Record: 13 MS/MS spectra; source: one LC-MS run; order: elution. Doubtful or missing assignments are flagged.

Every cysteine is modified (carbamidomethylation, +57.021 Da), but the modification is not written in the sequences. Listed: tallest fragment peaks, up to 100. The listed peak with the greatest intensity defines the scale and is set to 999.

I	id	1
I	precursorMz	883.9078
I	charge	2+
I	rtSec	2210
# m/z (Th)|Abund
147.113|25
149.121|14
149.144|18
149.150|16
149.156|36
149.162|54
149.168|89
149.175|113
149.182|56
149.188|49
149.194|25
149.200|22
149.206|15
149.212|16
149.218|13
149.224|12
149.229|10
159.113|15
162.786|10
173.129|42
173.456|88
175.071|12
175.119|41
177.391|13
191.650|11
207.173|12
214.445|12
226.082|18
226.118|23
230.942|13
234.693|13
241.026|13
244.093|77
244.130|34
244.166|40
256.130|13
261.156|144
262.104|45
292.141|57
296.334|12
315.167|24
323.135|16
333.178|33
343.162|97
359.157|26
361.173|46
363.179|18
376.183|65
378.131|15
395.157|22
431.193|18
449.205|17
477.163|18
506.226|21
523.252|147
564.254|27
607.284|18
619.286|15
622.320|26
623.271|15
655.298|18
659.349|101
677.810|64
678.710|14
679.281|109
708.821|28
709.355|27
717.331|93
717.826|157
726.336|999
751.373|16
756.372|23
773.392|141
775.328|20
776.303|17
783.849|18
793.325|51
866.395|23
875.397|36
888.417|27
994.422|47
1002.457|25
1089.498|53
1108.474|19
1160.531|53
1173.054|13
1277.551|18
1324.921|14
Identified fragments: no assignments
Peptide candidates: no confident match

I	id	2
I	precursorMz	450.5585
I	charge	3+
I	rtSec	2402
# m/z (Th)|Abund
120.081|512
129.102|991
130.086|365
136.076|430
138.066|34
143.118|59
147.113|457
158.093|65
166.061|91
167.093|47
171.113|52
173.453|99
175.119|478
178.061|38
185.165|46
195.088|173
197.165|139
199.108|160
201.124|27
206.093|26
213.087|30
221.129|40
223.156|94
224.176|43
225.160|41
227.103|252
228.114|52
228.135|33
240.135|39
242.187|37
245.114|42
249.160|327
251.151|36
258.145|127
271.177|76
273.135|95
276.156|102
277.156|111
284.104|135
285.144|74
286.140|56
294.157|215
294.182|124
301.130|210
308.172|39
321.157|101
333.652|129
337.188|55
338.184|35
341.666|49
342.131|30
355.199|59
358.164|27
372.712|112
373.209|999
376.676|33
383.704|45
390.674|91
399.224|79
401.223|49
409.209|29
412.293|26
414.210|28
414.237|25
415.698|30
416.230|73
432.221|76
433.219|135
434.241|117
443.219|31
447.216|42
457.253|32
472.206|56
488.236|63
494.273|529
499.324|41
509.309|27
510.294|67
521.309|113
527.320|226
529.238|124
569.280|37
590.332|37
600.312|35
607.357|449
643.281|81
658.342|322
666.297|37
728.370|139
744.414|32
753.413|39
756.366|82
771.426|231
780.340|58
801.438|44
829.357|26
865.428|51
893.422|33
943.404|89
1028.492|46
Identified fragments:
y1+	147.113
y2+	294.182
y5+	521.309
b2+	301.130
b6+	829.357
b8+	943.404
b8++	472.206
y1-H2O+	129.102
y1-NH3+	130.086
y2-NH3+	277.156
b3-H2O++	206.093
a2+	273.135
internal-GGI	228.135
internal-QER	414.210
internal-QERN(+0.98)	529.238
imm. F	120.081
imm. Y	136.076
Peptide candidates:
1. YHQERN(+0.98)GGIFK - probable, 90%
Precursor error: +0.9 ppm | Protein match: Tyrosine phenol-lyase (tpl, Q8RHM6) | Order not fixed by the main ion series: Y1-H2, Q3-N6

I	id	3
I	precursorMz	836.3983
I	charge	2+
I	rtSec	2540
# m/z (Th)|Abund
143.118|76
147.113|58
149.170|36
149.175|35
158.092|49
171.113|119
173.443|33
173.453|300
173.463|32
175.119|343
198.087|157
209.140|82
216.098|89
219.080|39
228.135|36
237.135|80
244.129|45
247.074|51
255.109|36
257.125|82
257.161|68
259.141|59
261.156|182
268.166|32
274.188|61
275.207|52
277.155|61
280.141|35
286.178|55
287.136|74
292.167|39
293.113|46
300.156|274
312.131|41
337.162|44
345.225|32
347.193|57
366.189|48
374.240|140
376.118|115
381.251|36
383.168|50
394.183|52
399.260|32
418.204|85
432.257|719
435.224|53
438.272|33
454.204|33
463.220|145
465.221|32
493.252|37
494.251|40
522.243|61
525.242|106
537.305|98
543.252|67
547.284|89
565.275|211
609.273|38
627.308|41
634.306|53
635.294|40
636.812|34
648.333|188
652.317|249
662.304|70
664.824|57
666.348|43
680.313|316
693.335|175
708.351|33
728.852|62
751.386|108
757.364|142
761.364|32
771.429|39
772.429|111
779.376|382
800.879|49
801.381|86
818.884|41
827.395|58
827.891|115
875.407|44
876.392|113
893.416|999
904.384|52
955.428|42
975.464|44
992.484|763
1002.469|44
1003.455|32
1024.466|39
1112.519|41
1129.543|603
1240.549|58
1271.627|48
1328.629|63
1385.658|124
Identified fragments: no assignments
Peptide candidates: no peptide assigned

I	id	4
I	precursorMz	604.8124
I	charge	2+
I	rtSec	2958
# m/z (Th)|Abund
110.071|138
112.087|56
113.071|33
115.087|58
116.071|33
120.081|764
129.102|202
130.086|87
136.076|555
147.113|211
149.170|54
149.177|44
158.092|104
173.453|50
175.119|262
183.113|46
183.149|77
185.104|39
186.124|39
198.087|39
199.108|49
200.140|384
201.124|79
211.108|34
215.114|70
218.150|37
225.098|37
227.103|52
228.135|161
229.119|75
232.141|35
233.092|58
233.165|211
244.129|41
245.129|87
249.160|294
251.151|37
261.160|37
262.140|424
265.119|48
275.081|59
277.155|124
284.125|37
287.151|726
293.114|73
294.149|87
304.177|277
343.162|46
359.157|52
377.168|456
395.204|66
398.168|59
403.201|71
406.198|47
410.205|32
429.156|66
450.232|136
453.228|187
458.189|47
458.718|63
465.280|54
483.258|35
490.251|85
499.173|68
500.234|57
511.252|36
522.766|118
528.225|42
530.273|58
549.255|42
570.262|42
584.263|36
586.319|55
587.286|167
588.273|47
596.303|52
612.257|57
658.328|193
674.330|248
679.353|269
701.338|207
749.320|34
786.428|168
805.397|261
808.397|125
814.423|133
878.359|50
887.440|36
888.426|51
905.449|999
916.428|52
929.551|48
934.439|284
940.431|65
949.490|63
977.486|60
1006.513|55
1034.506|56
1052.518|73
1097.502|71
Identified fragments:
y1+	175.119
y2+	232.141
y3+	395.204
y6+	679.353
y7+	808.397
y8+	905.449
y8++	453.228
b2+	304.177
b4+	530.273
b5++	294.149
b6+	701.338
b7+	814.423
b8+	977.486
b9+	1034.506
y1-NH3+	158.092
y2-NH3+	215.114
y8-H2O+	887.440
y8-NH3+	888.426
y9-NH3++	522.766
b2-NH3+	287.151
a7+	786.428
a8+	949.490
a9+	1006.513
prec-NH3++	596.303
internal-PE-CO	199.108
internal-NI-CO	200.140
internal-PE	227.103
internal-NI	228.135
internal-IY-CO	249.160
internal-IY	277.155
internal-PEG	284.125
internal-PEGN	398.168
internal-PEGNI	511.252
imm. R-NH3	112.087
imm. F	120.081
imm. Y	136.076
Peptide candidates:
1. FRPEGNIYGR - secure, 99%
Precursor error: +0.4 ppm | Protein match: Urocanate hydratase (hutU, D5RDU2) | Order not fixed by the main ion series: F1-R2

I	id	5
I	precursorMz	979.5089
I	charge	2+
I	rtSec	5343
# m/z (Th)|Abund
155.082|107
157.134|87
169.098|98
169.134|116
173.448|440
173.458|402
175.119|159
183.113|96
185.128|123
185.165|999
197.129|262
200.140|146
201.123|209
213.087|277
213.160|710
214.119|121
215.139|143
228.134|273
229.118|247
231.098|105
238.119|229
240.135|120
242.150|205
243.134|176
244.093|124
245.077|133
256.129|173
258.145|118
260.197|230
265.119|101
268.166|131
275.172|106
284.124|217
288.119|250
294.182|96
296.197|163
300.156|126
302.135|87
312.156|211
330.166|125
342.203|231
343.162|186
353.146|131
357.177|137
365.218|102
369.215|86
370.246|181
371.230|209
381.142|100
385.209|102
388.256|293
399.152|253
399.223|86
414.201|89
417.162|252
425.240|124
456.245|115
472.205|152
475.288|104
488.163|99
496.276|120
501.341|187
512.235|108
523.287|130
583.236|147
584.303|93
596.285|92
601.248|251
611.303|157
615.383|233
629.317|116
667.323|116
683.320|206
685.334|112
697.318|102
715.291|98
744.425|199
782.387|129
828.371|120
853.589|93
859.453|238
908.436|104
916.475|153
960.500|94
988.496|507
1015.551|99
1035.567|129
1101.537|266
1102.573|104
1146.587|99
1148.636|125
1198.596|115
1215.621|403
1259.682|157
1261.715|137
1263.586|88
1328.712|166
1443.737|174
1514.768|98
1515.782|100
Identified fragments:
y2+	260.197
y3+	388.256
y4+	501.341
y5+	615.383
y6+	744.425
y7+	859.453
y8+	988.496
y10+	1215.621
y11+	1328.712
y12+	1443.737
y13+	1514.768
b2+	213.160
b3+	342.203
b6+	629.317
y3-H2O+	370.246
y3-NH3+	371.230
y10-NH3+	1198.596
b4-H2O+	425.240
b5-H2O+	496.276
b6-H2O+	611.303
a2+	185.165
internal-ETA-H2O	284.124
internal-TAD	288.119
internal-ADI	300.156
internal-ETA	302.135
internal-VET-H2O	312.156
internal-VET	330.166
internal-DIN	343.162
internal-NIE	357.177
internal-ADIN	414.201
internal-ETAD	417.162
internal-DINI	456.245
internal-NIED	472.205
internal-EDEN	488.163
y13+ isotope	1515.782
Peptide candidates:
1. LVETADINIEDENIQLK with an M+1 precursor - secure, 99%
Protein match: UbiD family decarboxylase (HMPREF0397_1769, D5REY4) | Order not fixed by the main ion series: L1-V2, N8-I9, L16-K17

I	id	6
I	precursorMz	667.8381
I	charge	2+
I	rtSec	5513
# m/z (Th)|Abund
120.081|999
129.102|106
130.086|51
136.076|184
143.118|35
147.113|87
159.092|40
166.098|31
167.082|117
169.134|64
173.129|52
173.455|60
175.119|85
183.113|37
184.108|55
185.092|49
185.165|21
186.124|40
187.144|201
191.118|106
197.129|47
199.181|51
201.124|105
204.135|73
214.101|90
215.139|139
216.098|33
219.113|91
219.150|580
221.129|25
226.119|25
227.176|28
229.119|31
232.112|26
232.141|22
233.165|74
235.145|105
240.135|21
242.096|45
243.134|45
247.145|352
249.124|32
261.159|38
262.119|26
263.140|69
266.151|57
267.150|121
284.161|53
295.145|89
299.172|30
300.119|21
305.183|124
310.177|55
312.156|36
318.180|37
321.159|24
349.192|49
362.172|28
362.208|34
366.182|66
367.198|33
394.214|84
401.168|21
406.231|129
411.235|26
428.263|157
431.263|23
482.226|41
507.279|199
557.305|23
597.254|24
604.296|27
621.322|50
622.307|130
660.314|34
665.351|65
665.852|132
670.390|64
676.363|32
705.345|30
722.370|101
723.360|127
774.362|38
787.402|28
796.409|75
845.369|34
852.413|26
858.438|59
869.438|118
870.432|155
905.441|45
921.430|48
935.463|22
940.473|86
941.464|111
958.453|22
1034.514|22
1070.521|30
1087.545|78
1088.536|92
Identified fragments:
y1+	147.113
y2+	204.135
y3+	305.183
y4+	406.231
y5+	507.279
y6+	622.307
y7+	723.360
y9+	941.464
y10+	1088.536
b2+	247.145
b3+	394.214
y1-H2O+	129.102
y1-NH3+	130.086
y2-H2O+	186.124
y6-H2O+	604.296
y7-H2O+	705.345
y8-H2O+	852.413
y10-H2O+	1070.521
a2+	219.150
internal-FA-CO	191.118
internal-FA	219.113
internal-FT-CO	221.129
internal-FT	249.124
internal-FF-CO	267.150
internal-FF	295.145
internal-FFA	366.182
imm. F	120.081
Peptide candidates:
1. VFFAFTN(+0.98)TTTGK - probable, 90%
Precursor error: +4.7 ppm | Protein match: Ribosome hibernation promoting factor (raiA, D5RD85) | Order not fixed by the main ion series: V1-F2, A4-F5

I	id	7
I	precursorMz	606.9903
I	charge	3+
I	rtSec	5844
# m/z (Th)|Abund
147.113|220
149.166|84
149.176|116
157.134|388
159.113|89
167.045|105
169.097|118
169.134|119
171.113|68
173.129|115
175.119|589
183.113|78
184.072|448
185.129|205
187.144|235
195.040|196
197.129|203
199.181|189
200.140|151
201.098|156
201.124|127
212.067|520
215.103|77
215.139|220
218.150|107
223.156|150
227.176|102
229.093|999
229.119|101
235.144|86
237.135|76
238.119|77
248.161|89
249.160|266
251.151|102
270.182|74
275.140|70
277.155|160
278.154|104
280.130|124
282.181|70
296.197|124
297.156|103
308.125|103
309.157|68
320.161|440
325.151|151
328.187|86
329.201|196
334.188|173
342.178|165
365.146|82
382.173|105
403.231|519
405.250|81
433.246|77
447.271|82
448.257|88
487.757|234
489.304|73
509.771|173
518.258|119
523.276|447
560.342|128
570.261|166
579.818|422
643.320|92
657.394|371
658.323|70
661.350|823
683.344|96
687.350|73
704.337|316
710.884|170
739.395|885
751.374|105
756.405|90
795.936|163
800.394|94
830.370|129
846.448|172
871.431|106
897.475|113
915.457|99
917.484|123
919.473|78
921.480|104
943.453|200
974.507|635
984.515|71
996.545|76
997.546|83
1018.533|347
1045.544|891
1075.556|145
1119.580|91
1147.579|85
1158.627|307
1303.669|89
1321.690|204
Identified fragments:
y1+	175.119
y3+	403.231
y4+	518.258
y5+	704.337
y6+	846.448
y7+	917.484
y8+	974.507
y8++	487.757
y9+	1045.544
y9++	523.276
y10+	1158.627
y10++	579.818
y11+	1321.690
y11++	661.350
y12++	710.884
y13++	739.395
y14++	795.936
b2+	229.093
b3+	342.178
b2-NH3+	212.067
b3-NH3+	325.151
b4-NH3+	382.173
b6-H2O+	643.320
b7-H2O+	756.405
a2+	201.098
internal-LA-CO	157.134
internal-IG	171.113
internal-LA	185.129
internal-DI-CO	201.124
internal-DI	229.119
internal-YL-CO	249.160
internal-IGV	270.182
internal-YL	277.155
internal-GVY	320.161
internal-K(+14.02)W	329.201
internal-IGVY	433.246
Peptide candidates:
1. NNIGVYLAGAK(+14.02)WDIDR - probable, 90%
Precursor error: +3.6 ppm | Protein match: Outer membrane autotransporter barrel domain protein (HMPREF0397_1639, D5REK4) | Order not fixed by the main ion series: I14-D15

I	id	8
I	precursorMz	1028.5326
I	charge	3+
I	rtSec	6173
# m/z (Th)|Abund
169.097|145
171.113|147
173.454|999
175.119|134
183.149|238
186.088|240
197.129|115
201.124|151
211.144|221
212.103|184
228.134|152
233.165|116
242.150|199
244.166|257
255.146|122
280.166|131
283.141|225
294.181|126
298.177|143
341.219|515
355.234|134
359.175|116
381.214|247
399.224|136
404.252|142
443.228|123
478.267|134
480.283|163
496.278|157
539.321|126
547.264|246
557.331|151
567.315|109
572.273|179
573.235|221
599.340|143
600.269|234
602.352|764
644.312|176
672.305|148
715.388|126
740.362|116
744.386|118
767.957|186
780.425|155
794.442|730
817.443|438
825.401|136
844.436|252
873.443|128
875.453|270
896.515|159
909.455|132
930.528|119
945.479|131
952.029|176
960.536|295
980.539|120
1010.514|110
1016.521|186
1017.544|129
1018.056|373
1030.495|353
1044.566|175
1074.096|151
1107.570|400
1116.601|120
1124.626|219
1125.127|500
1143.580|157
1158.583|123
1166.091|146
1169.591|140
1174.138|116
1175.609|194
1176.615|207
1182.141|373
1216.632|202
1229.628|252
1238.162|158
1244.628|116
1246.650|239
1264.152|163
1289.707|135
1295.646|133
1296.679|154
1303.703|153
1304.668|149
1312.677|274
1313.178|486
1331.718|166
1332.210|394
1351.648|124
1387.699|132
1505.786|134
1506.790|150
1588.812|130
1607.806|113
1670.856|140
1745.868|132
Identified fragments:
y1+	175.119
y14++	767.957
y16++	896.515
y17++	960.536
y18++	1017.544
y19++	1074.096
y20++	1124.626
y21++	1182.141
y22++	1246.650
y24++	1331.718
y2-NH3+	255.146
y17-NH3++	952.029
y22-NH3++	1238.162
y20++ isotope	1125.127
y24++ isotope	1332.210
Peptide candidates:
1. GSNYGLEN(+0.98)TLNQQEPIVQIELGASVRPR - favoured, 65%
2. GSNYGLENTLN(+0.98)QQEPIVQIELGASVRPR - outside chance, 25%
The fragments leave the site open.
Protein match: Autotransporter beta-domain protein (HMPREF0397_1283, D5RDJ8)

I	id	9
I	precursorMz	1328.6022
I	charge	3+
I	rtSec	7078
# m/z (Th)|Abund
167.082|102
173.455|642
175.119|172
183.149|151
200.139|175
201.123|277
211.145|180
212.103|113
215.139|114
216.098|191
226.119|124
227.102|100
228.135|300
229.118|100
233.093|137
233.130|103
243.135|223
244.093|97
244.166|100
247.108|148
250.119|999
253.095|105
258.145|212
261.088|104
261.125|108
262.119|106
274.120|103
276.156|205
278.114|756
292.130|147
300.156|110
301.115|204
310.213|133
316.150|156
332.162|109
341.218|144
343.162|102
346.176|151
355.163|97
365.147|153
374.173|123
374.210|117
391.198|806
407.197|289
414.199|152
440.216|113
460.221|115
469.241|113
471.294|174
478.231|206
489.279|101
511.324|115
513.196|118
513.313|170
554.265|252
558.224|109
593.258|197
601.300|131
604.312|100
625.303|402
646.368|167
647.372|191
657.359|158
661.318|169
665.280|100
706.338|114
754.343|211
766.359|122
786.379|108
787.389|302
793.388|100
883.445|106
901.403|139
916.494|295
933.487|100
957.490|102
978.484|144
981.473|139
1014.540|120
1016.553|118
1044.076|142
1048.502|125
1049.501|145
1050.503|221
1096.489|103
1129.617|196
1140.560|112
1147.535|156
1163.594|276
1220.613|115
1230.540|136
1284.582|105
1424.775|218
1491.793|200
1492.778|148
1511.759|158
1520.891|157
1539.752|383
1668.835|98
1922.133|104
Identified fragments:
y2+	276.156
y3+	407.197
y4+	554.265
y5+	625.303
y6+	754.343
y8+	981.473
y11+	1284.582
b2+	278.114
b3+	391.198
b4+	478.231
b5+	593.258
b6+	706.338
y2-H2O+	258.145
b2-NH3+	261.088
b3-NH3+	374.173
b4-H2O+	460.221
a2+	250.119
internal-LSD	316.150
internal-NIL	341.218
internal-DNI	343.162
internal-SYN	365.147
Peptide candidates:
1. NYLSDISYNILVDENKDQSNEENSTDNIEAFMEK with an M+2 precursor - favoured, 70%
2. NYLSDISYN(+0.98)ILVDENKDQSNEENSTDNIEAFMEK with an M+1 precursor - outside chance, 5%
3. none of these - outside chance, 25%
A deamidated peptide is hard to tell from a heavier isotope of the unmodified one.

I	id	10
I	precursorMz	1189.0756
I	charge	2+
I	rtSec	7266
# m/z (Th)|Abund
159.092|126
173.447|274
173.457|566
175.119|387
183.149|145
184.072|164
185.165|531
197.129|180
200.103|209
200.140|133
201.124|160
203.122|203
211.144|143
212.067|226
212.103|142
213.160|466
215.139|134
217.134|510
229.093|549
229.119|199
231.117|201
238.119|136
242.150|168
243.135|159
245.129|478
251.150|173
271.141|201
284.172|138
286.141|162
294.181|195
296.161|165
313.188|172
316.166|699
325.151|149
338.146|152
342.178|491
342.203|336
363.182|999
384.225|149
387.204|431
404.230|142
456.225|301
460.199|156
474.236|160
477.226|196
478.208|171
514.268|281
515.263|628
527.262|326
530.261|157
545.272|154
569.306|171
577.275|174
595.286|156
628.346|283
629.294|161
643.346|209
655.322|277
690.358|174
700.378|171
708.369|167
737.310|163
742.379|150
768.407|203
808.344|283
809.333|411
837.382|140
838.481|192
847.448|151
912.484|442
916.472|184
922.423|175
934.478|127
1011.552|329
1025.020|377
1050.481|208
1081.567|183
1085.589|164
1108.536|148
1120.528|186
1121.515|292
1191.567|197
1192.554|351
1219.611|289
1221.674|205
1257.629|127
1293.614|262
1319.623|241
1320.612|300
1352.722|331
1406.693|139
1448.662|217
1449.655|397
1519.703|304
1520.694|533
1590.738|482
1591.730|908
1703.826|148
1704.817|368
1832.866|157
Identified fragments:
y1+	175.119
y3+	363.182
y4+	478.208
y7+	809.333
y8+	922.423
y9+	1050.481
y10+	1121.515
y11+	1192.554
y12+	1320.612
y13+	1449.655
y14+	1520.694
y15+	1591.730
y16+	1704.817
y17+	1832.866
b5+	474.236
b6+	545.272
y4-H2O+	460.199
b3-H2O+	238.119
b5-H2O+	456.225
b6-H2O+	527.262
b7-H2O+	655.322
b8-H2O+	768.407
internal-AAQ	271.141
internal-AQI	313.188
internal-PFA	316.166
internal-AAQI	384.225
internal-PFAA	387.204
internal-PFAAQ	515.263
internal-PFAAQI	628.346
Peptide candidates:
1. GTPFAAQIAAEQAAQIAMEN(+0.98)GMR - probable, 95%
Precursor error: +6.9 ppm | Protein match: Small ribosomal subunit protein uS11 (rpsK, Q8RE42) | Order not fixed by the main ion series: G1-A5, A17-E19, G21-M22

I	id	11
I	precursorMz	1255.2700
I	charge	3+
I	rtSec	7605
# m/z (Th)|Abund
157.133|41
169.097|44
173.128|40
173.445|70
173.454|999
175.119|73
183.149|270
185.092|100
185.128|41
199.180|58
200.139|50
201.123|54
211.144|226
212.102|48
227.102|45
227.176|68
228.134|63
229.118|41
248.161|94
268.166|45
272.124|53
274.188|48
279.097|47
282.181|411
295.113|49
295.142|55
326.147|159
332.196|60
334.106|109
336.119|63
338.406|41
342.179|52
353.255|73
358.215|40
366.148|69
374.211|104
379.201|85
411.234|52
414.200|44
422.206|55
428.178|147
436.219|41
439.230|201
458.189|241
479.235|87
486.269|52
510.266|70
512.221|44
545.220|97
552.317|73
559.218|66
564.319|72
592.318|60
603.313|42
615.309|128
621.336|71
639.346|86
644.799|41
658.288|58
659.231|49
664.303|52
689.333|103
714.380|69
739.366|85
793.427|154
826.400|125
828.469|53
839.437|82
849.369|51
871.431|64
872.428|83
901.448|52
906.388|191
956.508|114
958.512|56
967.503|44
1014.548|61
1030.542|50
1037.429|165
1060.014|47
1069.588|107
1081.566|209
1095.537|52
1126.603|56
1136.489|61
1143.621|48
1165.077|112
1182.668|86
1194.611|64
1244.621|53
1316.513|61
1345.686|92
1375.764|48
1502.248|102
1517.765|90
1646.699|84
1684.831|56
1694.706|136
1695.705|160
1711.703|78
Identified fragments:
y2+	248.161
y3+	379.201
y5+	689.333
y6+	849.369
y7+	906.388
y8+	1037.429
y9+	1136.489
y14+	1694.706
b2+	227.176
b3+	374.211
b5+	592.318
b9+	1030.542
b10+	1143.621
b10-NH3+	1126.603
a2+	199.180
a5+	564.319
y14+ isotope	1695.705
Peptide candidates:
1. LLM(+15.99)FAPNNIISPSSGEPIAVPSQDMVMGCFYMTK with an M+2 precursor - probable, 90%
Protein match: DNA-directed RNA polymerase subunit beta' (rpoC, Q8RHI7) | Order not fixed by the main ion series: F4-A5, P6-I9, S11-V20, P21-M25, F30-Y31, T33-K34

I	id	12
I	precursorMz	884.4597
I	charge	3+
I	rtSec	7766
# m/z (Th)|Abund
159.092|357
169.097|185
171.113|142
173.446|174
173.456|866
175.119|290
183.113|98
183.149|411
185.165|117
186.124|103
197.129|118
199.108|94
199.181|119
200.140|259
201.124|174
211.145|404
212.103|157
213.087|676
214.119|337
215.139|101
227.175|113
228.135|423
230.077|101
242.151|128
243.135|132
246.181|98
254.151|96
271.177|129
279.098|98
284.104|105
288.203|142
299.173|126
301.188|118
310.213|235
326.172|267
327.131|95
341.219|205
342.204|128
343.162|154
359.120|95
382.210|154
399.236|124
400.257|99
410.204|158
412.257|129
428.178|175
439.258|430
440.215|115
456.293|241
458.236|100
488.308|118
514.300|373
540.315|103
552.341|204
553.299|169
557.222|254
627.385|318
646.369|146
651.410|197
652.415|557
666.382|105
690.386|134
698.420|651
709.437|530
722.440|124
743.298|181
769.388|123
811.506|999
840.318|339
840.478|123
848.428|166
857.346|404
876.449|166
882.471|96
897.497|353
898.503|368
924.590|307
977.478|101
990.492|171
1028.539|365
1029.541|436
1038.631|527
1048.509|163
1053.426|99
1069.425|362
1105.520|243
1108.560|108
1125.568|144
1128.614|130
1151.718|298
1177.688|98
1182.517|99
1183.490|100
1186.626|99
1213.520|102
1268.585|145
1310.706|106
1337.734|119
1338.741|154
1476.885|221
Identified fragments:
y2+	246.181
y4+	488.308
y6+	690.386
y8+	876.449
b6+	540.315
b8+	769.388
b9+	882.471
b11+	1125.568
b5-NH3+	410.204
imm. W	159.092
Peptide candidates:
1. AGANIINDIWGLQYDKGEMAELVK with an M+3 precursor - favoured, 80%
2. none of these - outside chance, 20%

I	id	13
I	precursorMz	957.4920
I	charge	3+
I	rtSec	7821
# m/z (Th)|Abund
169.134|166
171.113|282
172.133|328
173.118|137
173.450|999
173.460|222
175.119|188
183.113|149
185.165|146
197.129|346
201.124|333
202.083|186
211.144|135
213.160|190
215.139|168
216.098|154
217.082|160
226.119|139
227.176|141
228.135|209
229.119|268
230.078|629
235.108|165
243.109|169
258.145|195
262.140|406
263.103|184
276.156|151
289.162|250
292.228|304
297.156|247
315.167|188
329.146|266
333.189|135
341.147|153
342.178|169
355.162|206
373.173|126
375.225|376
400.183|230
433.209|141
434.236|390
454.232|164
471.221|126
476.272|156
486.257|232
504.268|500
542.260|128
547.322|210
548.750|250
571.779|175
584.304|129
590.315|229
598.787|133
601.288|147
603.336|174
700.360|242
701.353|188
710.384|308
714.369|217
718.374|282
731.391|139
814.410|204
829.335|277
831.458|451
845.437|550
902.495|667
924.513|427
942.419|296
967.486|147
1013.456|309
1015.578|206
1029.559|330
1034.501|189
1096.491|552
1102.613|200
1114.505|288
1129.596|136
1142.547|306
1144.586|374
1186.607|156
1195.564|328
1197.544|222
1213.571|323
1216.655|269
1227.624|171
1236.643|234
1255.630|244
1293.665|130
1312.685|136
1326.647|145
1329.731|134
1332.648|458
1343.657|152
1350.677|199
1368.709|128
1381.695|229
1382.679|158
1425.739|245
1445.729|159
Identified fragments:
y2+	262.140
y3+	375.225
y4+	504.268
y5+	603.336
y6+	731.391
y7+	845.437
y9+	1029.559
y10+	1144.586
y12+	1332.648
y13+	1445.729
y20++	1129.596
y21++	1186.607
y23++	1293.665
y24++	1350.677
b2+	171.113
b4+	400.183
b13+	1425.739
y4-H2O+	486.257
y6-NH3+	714.369
y22-NH3++	1227.624
internal-VNT-H2O	297.156
internal-VNT	315.167
internal-VNN(+0.98)	329.146
internal-NQV	342.178
internal-NQVE	471.221
Peptide candidates:
1. AVNN(+0.98)VNTEIREALLGMDALNQVEIDK - favoured, 75%
2. AVN(+0.98)NVNTEIREALLGMDALNQVEIDK - outside chance, 20%
The fragments leave the site open.
Protein match: Enolase (eno, Q8RI55)

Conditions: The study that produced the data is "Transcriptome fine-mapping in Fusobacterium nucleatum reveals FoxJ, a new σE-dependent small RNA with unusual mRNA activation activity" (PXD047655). Sample origin: Fusobacterium nucleatum subsp. nucleatum ATCC 23726. Recorded for this sample: strain: ATCC 23726; material: cells; genome: NZ_CP028109.1. Protein digestion was performed with trypsin. Fragmentation was carried out by HCD, with Orbitrap Fusion as the instrument.